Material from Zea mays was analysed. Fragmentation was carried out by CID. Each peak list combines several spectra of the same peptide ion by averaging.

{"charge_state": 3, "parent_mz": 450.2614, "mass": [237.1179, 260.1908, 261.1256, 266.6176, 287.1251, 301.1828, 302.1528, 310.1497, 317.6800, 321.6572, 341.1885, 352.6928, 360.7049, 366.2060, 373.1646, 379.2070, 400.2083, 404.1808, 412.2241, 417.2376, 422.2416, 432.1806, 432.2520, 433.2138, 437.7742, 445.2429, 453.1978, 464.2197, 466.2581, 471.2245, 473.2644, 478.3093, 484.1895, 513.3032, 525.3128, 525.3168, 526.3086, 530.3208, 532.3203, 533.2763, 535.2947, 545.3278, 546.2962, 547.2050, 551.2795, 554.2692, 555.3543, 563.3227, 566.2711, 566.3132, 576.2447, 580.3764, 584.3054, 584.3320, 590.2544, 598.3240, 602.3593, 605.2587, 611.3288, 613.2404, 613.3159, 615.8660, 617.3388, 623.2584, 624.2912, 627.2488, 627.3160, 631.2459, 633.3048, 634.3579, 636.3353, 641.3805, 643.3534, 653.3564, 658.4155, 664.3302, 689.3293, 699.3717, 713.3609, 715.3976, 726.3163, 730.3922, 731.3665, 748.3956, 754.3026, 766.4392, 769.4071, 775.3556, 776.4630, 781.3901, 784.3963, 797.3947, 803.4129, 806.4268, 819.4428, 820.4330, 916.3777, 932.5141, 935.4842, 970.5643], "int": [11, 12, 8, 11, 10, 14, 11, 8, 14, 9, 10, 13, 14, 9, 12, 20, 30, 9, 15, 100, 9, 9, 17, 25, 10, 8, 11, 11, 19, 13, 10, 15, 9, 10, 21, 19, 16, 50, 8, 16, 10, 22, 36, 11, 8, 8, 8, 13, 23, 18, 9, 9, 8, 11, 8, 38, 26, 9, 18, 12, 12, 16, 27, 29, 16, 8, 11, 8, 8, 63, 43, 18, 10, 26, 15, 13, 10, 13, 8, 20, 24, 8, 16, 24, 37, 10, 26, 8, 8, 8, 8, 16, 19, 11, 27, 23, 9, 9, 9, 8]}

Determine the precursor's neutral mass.
Neutral mass: 1347.762 Da; formula: (m/z − 1.00728) × 3.

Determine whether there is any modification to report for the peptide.
None.

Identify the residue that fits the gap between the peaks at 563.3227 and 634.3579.
Difference 71.0352, in line with alanine (A) (residue mass 71.0371).

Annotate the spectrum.
287.1251 -> y2-17 | 301.1828 -> y5^2+ | 317.6800 -> b6^2+ | 379.2070 -> b3 | 400.2083 -> y3-17 | 417.2376 -> y3 | 433.2138 -> b4-17 | 513.3032 -> y4-17 | 530.3208 -> y4 | 546.2962 -> b5-17 | 563.3227 -> b5 | 584.3320 -> y5-17 | 617.3388 -> b6-17 | 634.3579 -> b6 | 715.3976 -> y6 | 730.3922 -> b7-18 | 731.3665 -> b7-17 | 748.3956 -> b7 | 769.4071 -> y7-17 | 819.4428 -> b8 | 820.4330 -> b8 13C | 932.5141 -> b9 | 970.5643 -> y9

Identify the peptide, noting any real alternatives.
QLHALANALLER
Confidence: 0.99
Next best: none in contention

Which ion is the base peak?
Peak m/z 417.2376 -> y3: the last 3 residues (LER), charge 1+.